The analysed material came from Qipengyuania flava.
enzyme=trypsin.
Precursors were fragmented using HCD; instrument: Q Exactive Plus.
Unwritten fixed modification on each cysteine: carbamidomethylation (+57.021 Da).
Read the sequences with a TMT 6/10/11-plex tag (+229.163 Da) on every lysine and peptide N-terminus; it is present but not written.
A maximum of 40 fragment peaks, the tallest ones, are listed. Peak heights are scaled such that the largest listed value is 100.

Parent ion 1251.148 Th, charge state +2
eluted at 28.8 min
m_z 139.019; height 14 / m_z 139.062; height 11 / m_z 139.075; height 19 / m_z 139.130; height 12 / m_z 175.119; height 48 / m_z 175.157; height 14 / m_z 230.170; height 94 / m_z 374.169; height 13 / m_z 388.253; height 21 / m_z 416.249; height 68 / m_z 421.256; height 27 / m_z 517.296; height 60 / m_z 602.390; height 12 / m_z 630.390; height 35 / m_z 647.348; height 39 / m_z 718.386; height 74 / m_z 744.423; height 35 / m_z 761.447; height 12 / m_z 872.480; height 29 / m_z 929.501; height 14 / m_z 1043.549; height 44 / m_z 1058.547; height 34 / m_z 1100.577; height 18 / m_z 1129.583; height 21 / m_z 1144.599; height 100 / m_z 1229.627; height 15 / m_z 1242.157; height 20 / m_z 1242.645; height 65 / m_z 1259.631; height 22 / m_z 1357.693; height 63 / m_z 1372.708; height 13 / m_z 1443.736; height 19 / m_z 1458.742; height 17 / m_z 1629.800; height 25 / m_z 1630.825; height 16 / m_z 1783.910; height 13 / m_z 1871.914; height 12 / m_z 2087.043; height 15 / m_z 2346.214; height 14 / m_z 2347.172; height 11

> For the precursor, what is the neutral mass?
It is 2500.281 Da, since (m/z − 1.00728) × 2 gives that value.

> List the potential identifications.
WTLNQGEALDTPVEAPEFVR [very high, 99%]

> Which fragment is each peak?
175.119 [y1] | 421.256 [y3] | 647.348 [y5] | 718.386 [y6] | 1043.549 [y9] | 1144.599 [y10] | 1259.631 [y11] | 1372.708 [y12] | 1443.736 [y13] | 1629.800 [y15] | 1871.914 [y17] | 416.249 [b1] | 517.296 [b2] | 744.423 [b4] | 872.480 [b5] | 929.501 [b6] | 1058.547 [b7] | 1129.583 [b8] | 1357.693 [b10] | 1458.742 [b11] | 1783.910 [b14] | 388.253 [a1] | 602.390 [a3] | 374.169 [int(PEF)] | 230.170 [cleaved tag]

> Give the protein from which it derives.
Lipoprotein (EKJ_06100, A0A3T1CFR9), residues 136 to 155; the same sequence is also encoded elsewhere (other genes: 1).